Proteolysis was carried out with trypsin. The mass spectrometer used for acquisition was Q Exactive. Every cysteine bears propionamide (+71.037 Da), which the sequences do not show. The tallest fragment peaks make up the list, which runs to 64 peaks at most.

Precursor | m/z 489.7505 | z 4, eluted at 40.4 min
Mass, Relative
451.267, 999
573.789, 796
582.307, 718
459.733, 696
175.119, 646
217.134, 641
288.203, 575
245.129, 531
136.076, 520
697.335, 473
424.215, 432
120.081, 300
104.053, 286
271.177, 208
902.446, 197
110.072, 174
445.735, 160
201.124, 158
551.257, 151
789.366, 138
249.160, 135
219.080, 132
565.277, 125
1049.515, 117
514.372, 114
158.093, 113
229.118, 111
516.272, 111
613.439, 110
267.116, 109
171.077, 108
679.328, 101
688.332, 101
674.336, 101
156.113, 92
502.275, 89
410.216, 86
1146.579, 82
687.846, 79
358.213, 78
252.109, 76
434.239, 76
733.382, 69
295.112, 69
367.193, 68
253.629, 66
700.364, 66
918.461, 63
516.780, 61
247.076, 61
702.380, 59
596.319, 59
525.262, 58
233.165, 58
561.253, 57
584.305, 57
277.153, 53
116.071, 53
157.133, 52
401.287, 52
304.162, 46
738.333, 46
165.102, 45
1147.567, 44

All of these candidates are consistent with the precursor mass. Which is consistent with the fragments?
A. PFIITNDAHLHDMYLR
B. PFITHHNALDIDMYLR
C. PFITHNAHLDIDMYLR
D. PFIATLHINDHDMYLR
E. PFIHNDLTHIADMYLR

Chosen: B (PFITHHNALDIDMYLR). In terms of matched b and y ions, the counts are 8 for A, 17 for B, 14 for C, 8 for D and 9 for E.

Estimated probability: 0.99
Annotation: 104.053 is Imm-M, 110.072 is Imm-H, 120.081 is Imm-F, 136.076 is Imm-Y, 158.093 is y1-NH3, 175.119 is y1, 201.124 is internal LD-CO, 217.134 is a2, 219.080 is internal DM-CO, 229.118 is internal LD, 245.129 is b2, 247.076 is internal DM, 249.160 is internal YL-CO, 252.109 is internal HN, 267.116 is internal MY-CO, 271.177 is y2-NH3, 277.153 is internal YL, 288.203 is y2, 295.112 is internal MY, 358.213 is b3, 367.193 is b6++, 424.215 is b7++, 434.239 is y3-NH3, 451.267 is y3, 459.733 is b8++, 516.272 is b9++, 565.277 is y4-NH3, 573.789 is b10++, 582.307 is y4, 596.319 is b5, 679.328 is y5-H2O, 687.846 is b12++, 697.335 is y5, 733.382 is b6, 918.461 is b8, 1146.579 is b10